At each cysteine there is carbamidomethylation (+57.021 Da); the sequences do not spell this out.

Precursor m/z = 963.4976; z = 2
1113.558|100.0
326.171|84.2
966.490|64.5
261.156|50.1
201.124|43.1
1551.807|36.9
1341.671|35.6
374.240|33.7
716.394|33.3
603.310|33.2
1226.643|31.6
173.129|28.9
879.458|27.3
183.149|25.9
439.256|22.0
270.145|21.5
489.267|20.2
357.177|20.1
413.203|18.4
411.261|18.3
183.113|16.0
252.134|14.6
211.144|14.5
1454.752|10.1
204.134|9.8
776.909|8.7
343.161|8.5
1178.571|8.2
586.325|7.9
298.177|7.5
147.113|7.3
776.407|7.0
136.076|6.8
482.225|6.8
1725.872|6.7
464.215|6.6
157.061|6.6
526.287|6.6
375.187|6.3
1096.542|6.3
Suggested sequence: VTSSPLDIFSYLNDIGGK
ID confidence: 0.99
Modified residues: none
Monoisotopic mass: 1924.9782 Da
Precursor error: +1.3 ppm
Bond coverage: 15 of 17
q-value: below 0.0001
Observed mass: 1924.981 Da
Order taken from the database: V1-T2
Assigned peaks:
Y immonium	136.076
y1	147.113
a2	173.129
b2-H2O	183.113
internal-PL-CO	183.149
b2	201.124
y2	204.134
internal-PL	211.144
y3	261.156
b3-H2O	270.145
internal-SPL	298.177
internal-PLD	326.171
internal-LND	343.161
b4-H2O	357.177
y4	374.240
b4	375.187
internal-SPLD	413.203
internal-PLDI	439.256
y5	489.267
internal-PLDIF	586.325
y6	603.310
y7	716.394
y14^2	776.407
y14^2 13C	776.909
y8	879.458
y9	966.490
y10-NH3	1096.542
y10	1113.558
y11	1226.643
y12	1341.671
y13	1454.752
y14	1551.807
y16	1725.872

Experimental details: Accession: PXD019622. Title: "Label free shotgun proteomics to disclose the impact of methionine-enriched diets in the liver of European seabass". Organism of origin: Dicentrarchus labrax. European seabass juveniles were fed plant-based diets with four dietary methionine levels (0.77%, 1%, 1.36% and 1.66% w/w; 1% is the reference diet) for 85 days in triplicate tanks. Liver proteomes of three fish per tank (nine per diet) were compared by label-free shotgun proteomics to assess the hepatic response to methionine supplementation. Sample conditions: material: liver; time: 85 days of feeding. Digestion enzyme: trypsin. Instrument | Q Exactive.